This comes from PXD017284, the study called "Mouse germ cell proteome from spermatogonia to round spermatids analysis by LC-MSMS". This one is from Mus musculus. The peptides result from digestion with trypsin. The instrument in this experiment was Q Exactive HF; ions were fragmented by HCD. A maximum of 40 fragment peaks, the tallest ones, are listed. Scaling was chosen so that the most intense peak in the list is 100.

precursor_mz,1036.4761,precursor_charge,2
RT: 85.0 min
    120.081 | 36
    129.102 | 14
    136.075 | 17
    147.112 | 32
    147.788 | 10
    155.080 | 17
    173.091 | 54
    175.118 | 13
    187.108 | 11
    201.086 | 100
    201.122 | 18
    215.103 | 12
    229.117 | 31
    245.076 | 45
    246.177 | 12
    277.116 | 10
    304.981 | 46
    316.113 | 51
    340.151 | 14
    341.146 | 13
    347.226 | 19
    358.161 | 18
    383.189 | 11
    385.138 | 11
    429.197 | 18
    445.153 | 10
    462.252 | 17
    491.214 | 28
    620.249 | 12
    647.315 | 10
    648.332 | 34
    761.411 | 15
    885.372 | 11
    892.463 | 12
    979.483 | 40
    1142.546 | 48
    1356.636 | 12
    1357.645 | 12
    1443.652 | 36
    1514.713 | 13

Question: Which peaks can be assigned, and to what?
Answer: y1-H2O (129.102) | immonium Y (136.075) | y1 (147.112) | a2 (173.091) | DV-CO internal (187.108) | b2 (201.086) | TV internal (201.122) | DV internal (215.103) | LD internal (229.117) | DE internal (245.076) | y2 (246.177) | DEA internal (316.113) | ELD-H2O internal (340.151) | y3 (347.226) | ELD internal (358.161) | b4 (429.197) | y4 (462.252) | y5 (648.332) | y6 (761.411) | y7 (892.463) | y8 (979.483) | y9 (1142.546) | y11 (1356.636) | y11 iso1 (1357.645) | y12 (1443.652) | y13 (1514.713)

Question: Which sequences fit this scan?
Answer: AELDEASDVYSMLWDTVK
Confidence: confident
Close rivals: none

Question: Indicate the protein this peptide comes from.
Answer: Protein diaphanous homolog 3 (Diaph3, Q9Z207), residues 391 to 408.